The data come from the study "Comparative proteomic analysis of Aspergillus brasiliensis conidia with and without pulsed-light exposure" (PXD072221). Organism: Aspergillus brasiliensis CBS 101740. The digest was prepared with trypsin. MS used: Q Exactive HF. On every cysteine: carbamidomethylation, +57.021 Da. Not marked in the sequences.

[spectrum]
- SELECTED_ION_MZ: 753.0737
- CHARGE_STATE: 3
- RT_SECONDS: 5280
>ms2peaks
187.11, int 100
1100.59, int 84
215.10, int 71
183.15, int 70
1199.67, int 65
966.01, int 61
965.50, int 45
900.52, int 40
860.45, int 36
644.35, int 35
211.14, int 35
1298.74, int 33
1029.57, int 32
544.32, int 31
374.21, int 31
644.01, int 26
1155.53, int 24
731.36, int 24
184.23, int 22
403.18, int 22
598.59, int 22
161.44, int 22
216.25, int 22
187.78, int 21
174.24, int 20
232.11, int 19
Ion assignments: y5 (544.32), y8 +VEK (900.52), y9 +E (1029.57), y10 +A (1100.59), y11 +V (1199.67), y12 +V (1298.74), y15 2+ +YEE (860.45), y17 2+ +PL (965.50), y17 3+ (644.01), b2 +DV (215.10), a2 (187.11), internal LP-CO (183.15), internal LP (211.14), internal PLYEEV (731.36), y17 3+ isotope (644.35), y17 2+ isotope (966.01)
Suggested sequence: DVLPLYEEVVAEVEKLNAAR
Posterior probability: 0.90
Also possible: -
Modified residues: none | Formula: C101H165N25O33 | Calculated monoisotopic mass: 2256.2002 Da | Error: -0.4 ppm | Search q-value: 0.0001 | Organism: Aspergillus brasiliensis